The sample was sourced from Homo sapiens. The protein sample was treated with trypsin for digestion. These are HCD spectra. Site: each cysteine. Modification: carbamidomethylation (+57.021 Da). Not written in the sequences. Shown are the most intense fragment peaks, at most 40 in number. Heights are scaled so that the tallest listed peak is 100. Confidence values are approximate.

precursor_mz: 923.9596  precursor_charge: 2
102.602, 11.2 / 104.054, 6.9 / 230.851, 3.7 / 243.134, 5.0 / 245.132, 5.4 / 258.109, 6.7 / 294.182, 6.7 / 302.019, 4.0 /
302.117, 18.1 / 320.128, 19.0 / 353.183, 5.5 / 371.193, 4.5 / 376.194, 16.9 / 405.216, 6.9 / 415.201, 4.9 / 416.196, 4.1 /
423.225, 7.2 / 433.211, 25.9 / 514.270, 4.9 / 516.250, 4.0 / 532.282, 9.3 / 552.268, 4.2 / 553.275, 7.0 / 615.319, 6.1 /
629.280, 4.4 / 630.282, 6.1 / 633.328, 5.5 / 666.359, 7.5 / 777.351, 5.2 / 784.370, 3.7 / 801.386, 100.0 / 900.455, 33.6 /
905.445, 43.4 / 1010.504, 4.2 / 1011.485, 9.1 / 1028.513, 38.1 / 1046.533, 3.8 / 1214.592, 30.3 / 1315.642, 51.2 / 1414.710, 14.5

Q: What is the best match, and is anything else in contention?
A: STMLVTWQVPVNDGGSR
Confidence: 99%
Lower-ranked matches: -

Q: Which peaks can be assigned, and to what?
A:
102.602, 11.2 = ? / 104.054, 6.9 = imm(M) / 230.851, 3.7 = ? / 243.134, 5.0 = ? / 245.132, 5.4 = int. ML / 258.109, 6.7 = ? / 294.182, 6.7 = ? / 302.019, 4.0 = ? /
302.117, 18.1 = b3-H2O / 320.128, 19.0 = b3 / 353.183, 5.5 = ? / 371.193, 4.5 = ? / 376.194, 16.9 = y4 / 405.216, 6.9 = a4 / 415.201, 4.9 = b4-H2O / 416.196, 4.1 = int. TWQ /
423.225, 7.2 = ? / 433.211, 25.9 = b4 / 514.270, 4.9 = b5-H2O / 516.250, 4.0 = ? / 532.282, 9.3 = b5 / 552.268, 4.2 = ? / 553.275, 7.0 = ? / 615.319, 6.1 = b6-H2O /
629.280, 4.4 = ? / 630.282, 6.1 = ? / 633.328, 5.5 = b6 / 666.359, 7.5 = ? / 777.351, 5.2 = ? / 784.370, 3.7 = ? / 801.386, 100.0 = y8 / 900.455, 33.6 = y9 /
905.445, 43.4 = ? / 1010.504, 4.2 = y10-H2O / 1011.485, 9.1 = y10-NH3 / 1028.513, 38.1 = y10 / 1046.533, 3.8 = b9 / 1214.592, 30.3 = y11 / 1315.642, 51.2 = y12 / 1414.710, 14.5 = y13